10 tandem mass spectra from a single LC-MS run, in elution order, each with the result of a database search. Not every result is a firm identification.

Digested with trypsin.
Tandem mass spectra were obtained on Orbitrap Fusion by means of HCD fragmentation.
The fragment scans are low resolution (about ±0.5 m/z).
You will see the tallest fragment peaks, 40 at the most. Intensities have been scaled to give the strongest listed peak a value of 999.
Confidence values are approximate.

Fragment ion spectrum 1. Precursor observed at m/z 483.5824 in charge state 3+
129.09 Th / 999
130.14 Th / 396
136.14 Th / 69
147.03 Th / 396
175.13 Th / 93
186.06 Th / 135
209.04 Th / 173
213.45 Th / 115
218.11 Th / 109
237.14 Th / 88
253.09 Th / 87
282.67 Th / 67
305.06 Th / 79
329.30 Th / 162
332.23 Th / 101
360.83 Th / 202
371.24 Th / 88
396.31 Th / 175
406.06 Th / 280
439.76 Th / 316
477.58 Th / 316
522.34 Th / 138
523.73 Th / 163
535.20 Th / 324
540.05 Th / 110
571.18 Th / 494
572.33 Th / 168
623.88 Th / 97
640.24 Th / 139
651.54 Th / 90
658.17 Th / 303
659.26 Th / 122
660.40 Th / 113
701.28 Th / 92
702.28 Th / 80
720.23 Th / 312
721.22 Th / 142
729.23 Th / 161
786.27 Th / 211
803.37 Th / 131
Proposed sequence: LREGN(deam)SAGKETSAK [very likely, 90%]
Assigned peaks: 129.09 y1-H2O | 147.03 y1 | 218.11 y2 | 253.09 b2-NH3 | 305.06 y3 | 360.83 y7²⁺ | 371.24 a3 | 396.31 y8²⁺ | 406.06 y4 | 439.76 y9²⁺ | 477.58 precursor-H2O³⁺ | 522.34 b10²⁺ | 535.20 y5 | 571.18 b5 | 572.33 b5 iso1 | 640.24 b6-H2O | 658.17 b6 | 659.26 b6 iso1 | 720.23 y7 | 721.22 y7 iso1 | 729.23 b7 | 786.27 b8

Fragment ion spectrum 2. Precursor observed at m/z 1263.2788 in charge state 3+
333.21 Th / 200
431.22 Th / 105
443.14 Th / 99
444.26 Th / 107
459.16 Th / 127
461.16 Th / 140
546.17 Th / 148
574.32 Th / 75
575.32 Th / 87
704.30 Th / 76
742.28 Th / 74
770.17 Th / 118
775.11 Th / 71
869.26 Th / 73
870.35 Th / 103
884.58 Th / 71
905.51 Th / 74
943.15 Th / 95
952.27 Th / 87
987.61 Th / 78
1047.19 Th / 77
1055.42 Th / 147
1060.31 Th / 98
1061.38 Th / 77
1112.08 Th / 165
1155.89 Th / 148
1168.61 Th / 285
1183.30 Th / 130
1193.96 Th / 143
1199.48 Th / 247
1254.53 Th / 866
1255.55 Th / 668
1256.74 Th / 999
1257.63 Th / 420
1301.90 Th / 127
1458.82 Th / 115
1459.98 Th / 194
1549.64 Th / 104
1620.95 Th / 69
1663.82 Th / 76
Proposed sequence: YSAHSSHVTNVSFTHNDSHLISTGGKDMSIIQWK isolated at M+3 [toss-up, 55%]; else YSAHSSHVTNVSFTHN(deam)DSHLISTGGKDMSIIQWK isolated at M+2 [long shot, 25%]; else YSAHSSHVTN(deam)VSFTHNDSHLISTGGKDMSIIQWK isolated at M+2 [long shot, 5%]
The 1 Da shift has two readings: isotope or deamidation.
Assigned peaks, taking the likeliest candidate: 333.21 y2 | 431.22 a4 | 443.14 y3-H2O | 444.26 y3-NH3 | 459.16 b4 | 461.16 y3 | 546.17 b5 | 574.32 y4 | 742.28 a7 | 770.17 b7 | 869.26 b8 | 905.51 y7 | 943.15 b17²⁺ | 952.27 b9-H2O | 1055.42 b19²⁺ | 1183.30 b11 | 1301.90 y23²⁺ | 1458.82 y26²⁺ | 1549.64 b29²⁺ | 1663.82 y30²⁺

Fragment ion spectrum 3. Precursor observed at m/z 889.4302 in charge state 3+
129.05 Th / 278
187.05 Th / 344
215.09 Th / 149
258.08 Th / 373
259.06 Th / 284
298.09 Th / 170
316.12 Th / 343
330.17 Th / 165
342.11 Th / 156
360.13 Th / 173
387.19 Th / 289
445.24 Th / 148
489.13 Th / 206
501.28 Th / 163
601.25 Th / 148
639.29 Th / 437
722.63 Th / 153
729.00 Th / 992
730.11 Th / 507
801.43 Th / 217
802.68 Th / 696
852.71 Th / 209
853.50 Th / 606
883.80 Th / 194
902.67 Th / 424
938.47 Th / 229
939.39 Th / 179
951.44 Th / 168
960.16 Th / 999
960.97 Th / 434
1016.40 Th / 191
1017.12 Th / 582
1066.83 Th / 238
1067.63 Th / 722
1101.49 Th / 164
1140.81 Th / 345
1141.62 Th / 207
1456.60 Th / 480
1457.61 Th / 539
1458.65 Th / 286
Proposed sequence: AGEEFTIDVTFPEEYHAENLK(ac)GK [likely, 80%]; else anything else [long shot, 20%]
Assigned peaks: 129.05 b2 | 187.05 y2-NH3 | 258.08 b3 | 387.19 b4 | 601.25 y5 | 729.00 y12²⁺ | 801.43 y7 | 802.68 y13²⁺ | 852.71 y14²⁺ | 883.80 precursor-H2O³⁺ | 902.67 y15²⁺ | 938.47 y8 | 951.44 y16-NH3²⁺ or y16-H2O²⁺ | 960.16 y16²⁺ | 1016.40 y17²⁺ | 1066.83 y18²⁺ | 1101.49 y9 | 1140.81 y19²⁺ | 1456.60 y12 | 1457.61 y12 iso1

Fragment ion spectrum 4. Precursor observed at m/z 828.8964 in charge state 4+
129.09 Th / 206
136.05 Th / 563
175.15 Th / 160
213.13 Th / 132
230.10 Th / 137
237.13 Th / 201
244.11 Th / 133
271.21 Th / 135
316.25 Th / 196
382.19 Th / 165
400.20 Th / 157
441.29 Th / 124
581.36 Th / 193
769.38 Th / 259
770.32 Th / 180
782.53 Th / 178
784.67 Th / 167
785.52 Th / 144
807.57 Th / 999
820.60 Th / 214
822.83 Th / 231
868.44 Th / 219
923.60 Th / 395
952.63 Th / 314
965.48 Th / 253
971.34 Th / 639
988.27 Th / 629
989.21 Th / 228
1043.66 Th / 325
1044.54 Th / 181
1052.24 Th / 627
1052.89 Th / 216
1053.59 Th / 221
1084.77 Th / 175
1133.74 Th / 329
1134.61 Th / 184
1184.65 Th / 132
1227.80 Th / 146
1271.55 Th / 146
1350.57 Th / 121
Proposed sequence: LGTQPDSASSTYQEN(deam)YEQMKALVSQLHER isolated at M+1 [long shot, 35%]; else LGTQPDSASSTYQENYEQMKALVSQLHER isolated at M+2 [long shot, 30%]; else LGTQPDSASSTYQENYEQ(deam)MKALVSQLHER isolated at M+1 [long shot, 10%]; else LGTQPDSASSTYQ(deam)ENYEQMKALVSQLHER isolated at M+1 [long shot, 10%]
The 1 Da shift has two readings: isotope or deamidation.
Assigned peaks, taking the likeliest candidate: 136.05 immonium Y | 175.15 y1 | 244.11 a3 | 382.19 b4-H2O | 400.20 b4 | 441.29 y3 | 769.38 y6 | 868.44 y7 | 923.60 y15²⁺ | 971.34 y25³⁺ | 988.27 y16²⁺ | 1043.66 y17-H2O²⁺ | 1052.24 y17²⁺ | 1133.74 y18²⁺ | 1184.65 y19²⁺ | 1271.55 y21²⁺ | 1350.57 y23²⁺

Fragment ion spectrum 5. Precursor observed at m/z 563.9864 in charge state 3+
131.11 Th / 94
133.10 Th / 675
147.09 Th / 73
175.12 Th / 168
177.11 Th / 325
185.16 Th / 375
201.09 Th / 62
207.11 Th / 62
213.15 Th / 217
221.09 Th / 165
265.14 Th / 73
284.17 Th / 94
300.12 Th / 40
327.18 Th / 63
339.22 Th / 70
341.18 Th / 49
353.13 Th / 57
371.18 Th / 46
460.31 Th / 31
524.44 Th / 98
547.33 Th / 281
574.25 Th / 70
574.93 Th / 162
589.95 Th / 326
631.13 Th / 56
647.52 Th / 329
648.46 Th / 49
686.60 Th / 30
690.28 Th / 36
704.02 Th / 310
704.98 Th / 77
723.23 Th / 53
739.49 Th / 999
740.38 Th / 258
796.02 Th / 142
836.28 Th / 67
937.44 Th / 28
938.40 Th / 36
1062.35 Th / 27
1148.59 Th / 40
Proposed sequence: no reliable match

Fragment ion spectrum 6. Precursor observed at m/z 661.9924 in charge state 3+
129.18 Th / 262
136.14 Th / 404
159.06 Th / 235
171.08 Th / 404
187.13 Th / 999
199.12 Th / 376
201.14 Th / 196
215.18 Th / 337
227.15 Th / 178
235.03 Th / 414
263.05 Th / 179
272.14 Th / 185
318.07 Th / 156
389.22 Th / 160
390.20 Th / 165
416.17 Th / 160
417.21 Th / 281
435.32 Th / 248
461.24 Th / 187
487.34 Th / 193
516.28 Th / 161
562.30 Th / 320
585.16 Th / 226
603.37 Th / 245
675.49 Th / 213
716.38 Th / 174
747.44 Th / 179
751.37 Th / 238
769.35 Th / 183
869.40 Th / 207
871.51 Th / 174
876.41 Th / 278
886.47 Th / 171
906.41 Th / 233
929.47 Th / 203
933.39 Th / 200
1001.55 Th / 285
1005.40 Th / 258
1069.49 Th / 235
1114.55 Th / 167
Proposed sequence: MMPGYVSVLESNLTAQDK isolated at M+1 [very likely, 90%]
Assigned peaks: 129.18 y1-H2O | 136.14 immonium Y | 235.03 a2 | 263.05 b2 | 389.22 a4 | 390.20 y3 | 417.21 b4 | 461.24 y4 | 562.30 y5 | 675.49 y6 | 876.41 y8 | 1005.40 y9

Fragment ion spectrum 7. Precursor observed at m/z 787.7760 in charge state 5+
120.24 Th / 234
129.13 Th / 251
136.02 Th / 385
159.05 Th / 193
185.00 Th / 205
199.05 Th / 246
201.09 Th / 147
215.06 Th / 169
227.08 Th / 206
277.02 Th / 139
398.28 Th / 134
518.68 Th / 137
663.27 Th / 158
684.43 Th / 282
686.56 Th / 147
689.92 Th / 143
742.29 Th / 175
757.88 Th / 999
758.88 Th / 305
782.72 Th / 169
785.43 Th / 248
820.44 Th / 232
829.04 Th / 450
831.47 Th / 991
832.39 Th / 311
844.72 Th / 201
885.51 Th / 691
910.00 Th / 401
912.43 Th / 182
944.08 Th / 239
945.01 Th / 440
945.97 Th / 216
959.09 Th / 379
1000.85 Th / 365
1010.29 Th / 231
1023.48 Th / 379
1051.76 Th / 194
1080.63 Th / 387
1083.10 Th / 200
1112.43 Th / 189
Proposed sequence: M(ox)MRPGEPPTREAAESLFENLFFSEDRYDLSAVGR isolated at M+1 [long shot, 35%]; else M(ox)MRPGEPPTREAAESLFEN(deam)LFFSEDRYDLSAVGR [long shot, 5%]; else anything else [toss-up, 60%]
Assigned peaks, taking the likeliest candidate: 136.02 immonium Y | 215.06 y2-NH3 | 684.43 y12²⁺ | 757.88 y13²⁺ | 785.43 b14²⁺ | 829.04 b15²⁺ | 831.47 y14²⁺ | 885.51 b16²⁺ or b23³⁺ | 912.43 b8 | 945.01 y16²⁺ | 959.09 b17²⁺ | 1023.48 b18²⁺ | 1080.63 b19²⁺ | 1083.10 y18²⁺

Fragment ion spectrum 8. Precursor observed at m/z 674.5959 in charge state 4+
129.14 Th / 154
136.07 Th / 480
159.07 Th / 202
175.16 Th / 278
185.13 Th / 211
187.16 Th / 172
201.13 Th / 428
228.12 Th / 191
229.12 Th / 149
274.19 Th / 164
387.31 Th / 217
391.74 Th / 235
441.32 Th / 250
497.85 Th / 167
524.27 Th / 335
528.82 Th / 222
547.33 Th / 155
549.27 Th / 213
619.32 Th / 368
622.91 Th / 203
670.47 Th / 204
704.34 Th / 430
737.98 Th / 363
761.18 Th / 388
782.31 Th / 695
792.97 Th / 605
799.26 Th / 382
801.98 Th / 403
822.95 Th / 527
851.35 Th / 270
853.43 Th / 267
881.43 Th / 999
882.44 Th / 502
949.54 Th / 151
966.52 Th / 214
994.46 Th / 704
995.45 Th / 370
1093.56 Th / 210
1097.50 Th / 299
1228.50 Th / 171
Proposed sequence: (ac)-KFFPGYVLVQMVM(ox)NDASWHLVR [long shot, 20%]; else K(ac)FFPGYVLVQMVM(ox)NDASWHLVR [long shot, 15%]; else (ac)-KFFPGYVLVQM(ox)VMNDASWHLVR [long shot, 5%]; else anything else [toss-up, 60%]
The site of the modification is ambiguous.
Assigned peaks, taking the likeliest candidate: 136.07 immonium Y | 159.07 immonium W | 175.16 y1 | 274.19 y2 | 387.31 y3 | 391.74 b6²⁺ | 441.32 b7²⁺ | 497.85 b8²⁺ | 524.27 y4 | 547.33 b9²⁺ | 549.27 y9²⁺ | 619.32 b5 | 622.91 y10²⁺ | 737.98 y12²⁺ | 782.31 b6 | 801.98 y13²⁺ | 851.35 y14²⁺ | 853.43 a7 | 881.43 b7 | 882.44 b7 iso1 | 966.52 a8 or y8-NH3 | 994.46 b8 | 995.45 b8 iso1 | 1093.56 b9 | 1097.50 y9

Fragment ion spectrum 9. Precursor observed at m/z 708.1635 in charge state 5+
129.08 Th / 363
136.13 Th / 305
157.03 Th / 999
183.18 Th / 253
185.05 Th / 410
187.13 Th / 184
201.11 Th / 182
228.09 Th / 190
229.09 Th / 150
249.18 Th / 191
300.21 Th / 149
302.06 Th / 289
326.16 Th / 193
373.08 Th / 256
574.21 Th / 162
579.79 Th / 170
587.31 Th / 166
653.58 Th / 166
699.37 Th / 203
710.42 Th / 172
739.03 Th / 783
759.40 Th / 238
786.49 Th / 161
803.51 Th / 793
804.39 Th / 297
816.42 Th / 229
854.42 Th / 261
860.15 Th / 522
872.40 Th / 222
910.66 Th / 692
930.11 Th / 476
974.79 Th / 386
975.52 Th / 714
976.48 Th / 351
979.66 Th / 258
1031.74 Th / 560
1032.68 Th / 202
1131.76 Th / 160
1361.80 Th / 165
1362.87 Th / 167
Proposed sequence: AIDDAAAGKPFDTSLLETLEGLAHRGYTEGFLR isolated at M+2 [very likely, 90%]
Assigned peaks: 136.13 immonium Y | 157.03 a2 or y1-H2O | 185.05 b2 | 300.21 b3 | 710.42 y12²⁺ | 739.03 y13²⁺ | 803.51 y14²⁺ | 860.15 y15²⁺ | 910.66 y16²⁺ | 974.79 y17²⁺ | 1031.74 y18²⁺ | 1131.76 y20²⁺ | 1361.80 y24²⁺

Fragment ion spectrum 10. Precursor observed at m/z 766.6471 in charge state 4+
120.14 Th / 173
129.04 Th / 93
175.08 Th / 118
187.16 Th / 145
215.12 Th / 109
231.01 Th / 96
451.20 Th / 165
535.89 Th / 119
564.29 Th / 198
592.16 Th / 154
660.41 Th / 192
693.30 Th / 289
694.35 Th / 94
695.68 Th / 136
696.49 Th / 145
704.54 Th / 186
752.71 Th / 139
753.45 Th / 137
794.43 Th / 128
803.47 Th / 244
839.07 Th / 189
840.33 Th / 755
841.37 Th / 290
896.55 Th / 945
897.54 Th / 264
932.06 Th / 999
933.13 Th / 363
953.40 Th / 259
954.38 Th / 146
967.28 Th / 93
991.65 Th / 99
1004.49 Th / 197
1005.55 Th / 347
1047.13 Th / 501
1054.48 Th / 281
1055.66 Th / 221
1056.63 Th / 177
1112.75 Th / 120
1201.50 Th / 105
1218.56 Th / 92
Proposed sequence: (ac)-RLYNDKVIAGFAGGTADAFTLFELFER [long shot, 30%]; else anything else [likely, 70%]
Assigned peaks: 120.14 immonium F | 175.08 y1 | 451.20 y3 | 564.29 y4 | 660.41 b11²⁺ | 693.30 y5 | 694.35 y5 iso1 | 704.54 b20³⁺ | 752.71 b14²⁺ | 794.43 b15-H2O²⁺ | 803.47 b15²⁺ | 839.07 b16²⁺ | 840.33 y6 | 841.37 y6 iso1 | 896.55 b17²⁺ | 932.06 b18²⁺ | 953.40 y7 | 954.38 y7 iso1 | 1005.55 b19²⁺ | 1047.13 b20-H2O²⁺ | 1054.48 y8 | 1055.66 y8 iso1 | 1112.75 b21²⁺ | 1201.50 y9